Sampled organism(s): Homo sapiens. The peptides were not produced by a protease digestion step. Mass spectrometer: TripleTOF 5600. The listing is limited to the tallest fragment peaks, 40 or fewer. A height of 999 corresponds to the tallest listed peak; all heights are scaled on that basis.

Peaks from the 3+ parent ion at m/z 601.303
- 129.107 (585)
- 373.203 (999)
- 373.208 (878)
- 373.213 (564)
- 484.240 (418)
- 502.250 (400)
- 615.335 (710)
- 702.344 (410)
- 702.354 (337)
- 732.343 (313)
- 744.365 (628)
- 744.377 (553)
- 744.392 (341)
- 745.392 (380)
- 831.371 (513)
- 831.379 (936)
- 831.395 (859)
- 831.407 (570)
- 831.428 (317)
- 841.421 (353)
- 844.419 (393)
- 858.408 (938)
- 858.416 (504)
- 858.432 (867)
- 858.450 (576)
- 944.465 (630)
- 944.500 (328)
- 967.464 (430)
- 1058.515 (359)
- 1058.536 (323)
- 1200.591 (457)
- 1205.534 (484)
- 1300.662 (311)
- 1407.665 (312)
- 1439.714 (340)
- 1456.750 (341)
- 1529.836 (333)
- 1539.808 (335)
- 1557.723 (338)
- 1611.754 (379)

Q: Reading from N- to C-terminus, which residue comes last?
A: Lysine, K.

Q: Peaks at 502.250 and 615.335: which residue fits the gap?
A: The interval measures 113.085 and matches leucine or isoleucine (L/I), residue mass 113.084.

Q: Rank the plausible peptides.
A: {"VDMKEVELNELEPEK": "99%"}

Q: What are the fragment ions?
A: y3 373.21 | y4-H2O 484.24 | y4 502.25 | y5 615.34 | b6 702.35 | y6 744.38 | b7 831.40 | y7 858.42 | b8 944.47 | b9 1058.52 | b11 1300.66 | y12-NH3 1439.71 | y12 1456.75

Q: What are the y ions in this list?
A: y3, y4, y5, y6, y7 and y12.

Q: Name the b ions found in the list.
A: b6, b7, b8, b9 and b11.

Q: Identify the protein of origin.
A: Amino acid transporter heavy chain SLC3A2 (SLC3A2, P08195), residues 108 to 122.

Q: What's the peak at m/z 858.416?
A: You are looking at y7 at m/z 858.416, which corresponds to the last 7 residues (NELEPEK), charge 1+.